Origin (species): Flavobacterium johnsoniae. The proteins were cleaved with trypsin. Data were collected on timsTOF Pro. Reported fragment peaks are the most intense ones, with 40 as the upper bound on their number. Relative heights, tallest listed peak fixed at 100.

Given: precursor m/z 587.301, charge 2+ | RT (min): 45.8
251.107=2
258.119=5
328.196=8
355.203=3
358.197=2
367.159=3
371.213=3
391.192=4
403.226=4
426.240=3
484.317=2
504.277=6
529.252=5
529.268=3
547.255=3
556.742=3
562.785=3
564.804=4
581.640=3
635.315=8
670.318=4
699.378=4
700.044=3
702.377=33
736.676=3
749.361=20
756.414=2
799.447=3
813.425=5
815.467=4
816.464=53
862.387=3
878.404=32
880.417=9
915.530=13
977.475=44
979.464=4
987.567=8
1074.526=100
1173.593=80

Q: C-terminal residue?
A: The residue is arginine (R).

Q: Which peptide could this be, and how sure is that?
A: VPVENMLSER
Confidence: near certain, 99%

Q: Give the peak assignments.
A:
  391.192 y3
  504.277 y4
  529.252 y9-NH3²⁺
  635.315 y5
  670.318 b6
  749.361 y6
  878.404 y7
  977.475 y8
  1074.526 y9
  1173.593 prec

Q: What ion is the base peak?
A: The ion at m/z 1074.526 is y9, corresponding to the last 9 residues (PVENMLSER), charge 1+.

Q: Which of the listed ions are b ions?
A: b6.